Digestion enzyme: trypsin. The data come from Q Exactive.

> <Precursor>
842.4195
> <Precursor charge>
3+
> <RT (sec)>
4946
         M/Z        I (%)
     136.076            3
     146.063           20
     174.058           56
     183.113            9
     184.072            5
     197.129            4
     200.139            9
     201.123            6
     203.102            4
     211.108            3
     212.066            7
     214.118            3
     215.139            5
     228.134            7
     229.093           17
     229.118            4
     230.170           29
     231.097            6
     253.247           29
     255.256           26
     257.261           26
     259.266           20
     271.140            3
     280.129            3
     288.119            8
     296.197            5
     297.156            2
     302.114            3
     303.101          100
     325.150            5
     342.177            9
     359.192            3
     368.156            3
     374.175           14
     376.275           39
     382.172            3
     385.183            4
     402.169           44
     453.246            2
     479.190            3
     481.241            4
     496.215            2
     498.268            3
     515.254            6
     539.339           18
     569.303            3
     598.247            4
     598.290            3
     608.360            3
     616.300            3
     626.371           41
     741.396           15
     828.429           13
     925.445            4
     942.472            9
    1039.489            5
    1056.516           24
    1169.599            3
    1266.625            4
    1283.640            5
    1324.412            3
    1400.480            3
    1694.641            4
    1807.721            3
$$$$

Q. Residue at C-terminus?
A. Lysine [K].

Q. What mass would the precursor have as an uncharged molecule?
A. The m/z less the proton mass (1.00728), all multiplied by 3, is 2524.237 Da.

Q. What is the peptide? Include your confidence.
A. (ac)-MEVITEGVNNININNSDSYK(tmt)
Chance of being right: 99%
Lower-ranked matches: nothing close

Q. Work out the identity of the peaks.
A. 136.076 is imm(Y) | 146.063 is a1 | 174.058 is b1 | 197.129 is int IT-18 | 200.139 is int NI-28 | 201.123 is int EV-28 | 203.102 is int TE-28 | 211.108 is int EV-18 | 214.118 is int VN | 215.139 is int IT | 228.134 is int NI | 229.093 is int NN | 229.118 is int EV | 230.170 is whole tag | 231.097 is int TE | 271.140 is int GVN | 288.119 is int TEG | 303.101 is b2 | 342.177 is int NNI | 374.175 is a3 | 376.275 is y1 | 385.183 is int GVNN | 402.169 is b3 | 515.254 is b4 | 539.339 is y2 | 598.290 is b5-18 | 608.360 is y3-18 | 616.300 is b5 | 626.371 is y3 | 741.396 is y4 | 828.429 is y5 | 925.445 is y6-17 | 942.472 is y6 | 1039.489 is y7-17 | 1056.516 is y7 | 1169.599 is y8 | 1266.625 is y9-17 | 1283.640 is y9

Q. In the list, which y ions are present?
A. y1, y2, y3, y4, y5, y6, y7, y8 and y9.

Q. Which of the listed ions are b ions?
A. b1, b2, b3, b4 and b5.

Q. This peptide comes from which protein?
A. DNA/RNA-binding protein Alba-like domain-containing protein (KIW84_058295, A0A9D5AJB3, Pisum sativum), residues 1 to 20.